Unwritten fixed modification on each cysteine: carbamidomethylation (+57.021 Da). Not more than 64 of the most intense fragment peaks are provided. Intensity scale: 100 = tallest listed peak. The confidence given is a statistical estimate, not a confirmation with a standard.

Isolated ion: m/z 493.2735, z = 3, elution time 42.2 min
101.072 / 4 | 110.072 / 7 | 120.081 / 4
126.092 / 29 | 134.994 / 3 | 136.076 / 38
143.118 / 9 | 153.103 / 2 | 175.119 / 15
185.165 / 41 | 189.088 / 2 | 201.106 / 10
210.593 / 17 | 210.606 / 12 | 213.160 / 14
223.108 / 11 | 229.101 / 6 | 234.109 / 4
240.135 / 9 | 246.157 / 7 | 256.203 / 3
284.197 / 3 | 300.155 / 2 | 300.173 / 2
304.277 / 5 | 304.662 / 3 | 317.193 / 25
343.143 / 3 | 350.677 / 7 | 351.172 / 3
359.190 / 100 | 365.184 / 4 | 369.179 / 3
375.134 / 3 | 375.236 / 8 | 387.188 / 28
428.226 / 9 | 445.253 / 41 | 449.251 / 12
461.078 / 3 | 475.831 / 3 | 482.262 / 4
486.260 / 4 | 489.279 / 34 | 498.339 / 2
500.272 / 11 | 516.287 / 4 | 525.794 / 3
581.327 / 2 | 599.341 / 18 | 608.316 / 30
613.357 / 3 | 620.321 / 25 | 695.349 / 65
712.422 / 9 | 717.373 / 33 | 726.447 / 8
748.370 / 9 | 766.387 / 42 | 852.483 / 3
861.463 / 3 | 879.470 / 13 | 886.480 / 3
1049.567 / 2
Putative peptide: [Acetyl]-LVSEKLASYQAAR
Match confidence: tentative
Also possible: LVSEK[Acetyl]LASYQAAR - tentative
Too few site-determining ions to place the modification firmly.
Source protein: Myc proto-oncogene protein (MYC, P01106)
Organism: Homo sapiens
Labelled peaks (top candidate):
- y(6), 695.35
- y(7), 766.39
- y(4), 445.25
- Imm-Y, 136.08
- y(5), 608.32
- y(3), 317.19
- b(5), 599.34
- y(1), 175.12
- y(8), 879.47
- y(7)-H2O, 748.37
- y(4)-NH3, 428.23
- b(6), 712.42
- y(2), 246.16
- Imm-Q, 101.07
- y(8)-H2O, 861.46
- y(5)^2+, 304.66
- b(8)-H2O, 852.48
- b(5)-H2O, 581.33
- b(5)^2+, 300.17

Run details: The sample was prepared from Homo sapiens. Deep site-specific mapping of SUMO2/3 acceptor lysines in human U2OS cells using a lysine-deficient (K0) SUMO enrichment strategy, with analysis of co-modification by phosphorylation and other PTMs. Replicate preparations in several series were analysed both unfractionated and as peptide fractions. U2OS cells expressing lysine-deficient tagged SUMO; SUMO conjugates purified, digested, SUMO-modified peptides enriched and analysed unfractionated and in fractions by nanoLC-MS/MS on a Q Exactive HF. Sample details: strain: U2OS; material: cells; method: Q Exactive HF; fraction: F4. For digestion, trypsin was used. Fragmentation method: HCD.